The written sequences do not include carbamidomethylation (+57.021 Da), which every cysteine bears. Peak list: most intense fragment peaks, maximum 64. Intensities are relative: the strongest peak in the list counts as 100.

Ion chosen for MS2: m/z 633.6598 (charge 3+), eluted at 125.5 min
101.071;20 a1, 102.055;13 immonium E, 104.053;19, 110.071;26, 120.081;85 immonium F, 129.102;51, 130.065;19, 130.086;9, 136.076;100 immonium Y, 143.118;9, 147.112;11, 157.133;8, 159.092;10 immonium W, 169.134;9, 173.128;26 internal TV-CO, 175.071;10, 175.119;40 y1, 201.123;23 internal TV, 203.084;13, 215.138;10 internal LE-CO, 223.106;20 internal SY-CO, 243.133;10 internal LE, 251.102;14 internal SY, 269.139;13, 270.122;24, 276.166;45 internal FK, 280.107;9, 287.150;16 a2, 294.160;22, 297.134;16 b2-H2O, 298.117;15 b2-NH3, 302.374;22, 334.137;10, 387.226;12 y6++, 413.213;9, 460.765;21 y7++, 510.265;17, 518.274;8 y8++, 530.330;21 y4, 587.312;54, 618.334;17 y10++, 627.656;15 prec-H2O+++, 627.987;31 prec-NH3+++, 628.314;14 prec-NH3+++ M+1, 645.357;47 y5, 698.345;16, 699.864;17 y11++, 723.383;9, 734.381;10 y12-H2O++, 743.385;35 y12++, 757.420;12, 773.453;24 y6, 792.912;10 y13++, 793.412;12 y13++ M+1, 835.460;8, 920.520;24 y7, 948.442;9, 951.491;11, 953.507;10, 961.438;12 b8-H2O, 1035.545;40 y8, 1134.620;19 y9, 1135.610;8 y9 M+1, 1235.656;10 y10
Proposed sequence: QWVSYTVDFKDILER
Certainty: confident
Chemical formula: C88H131N21O26
Calculated monoisotopic mass: 1897.9574 Da
Protein: Sortilin (Sort1, Q6PHU5)
Position in protein: 594-608
Taxon: Mus musculus
Order taken from the database: Q1-W2, I12-E14

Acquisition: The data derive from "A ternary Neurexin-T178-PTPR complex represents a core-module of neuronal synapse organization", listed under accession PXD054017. The study covers Mus musculus and Rattus norvegicus. Proteins were digested with trypsin. Dissociation method: HCD.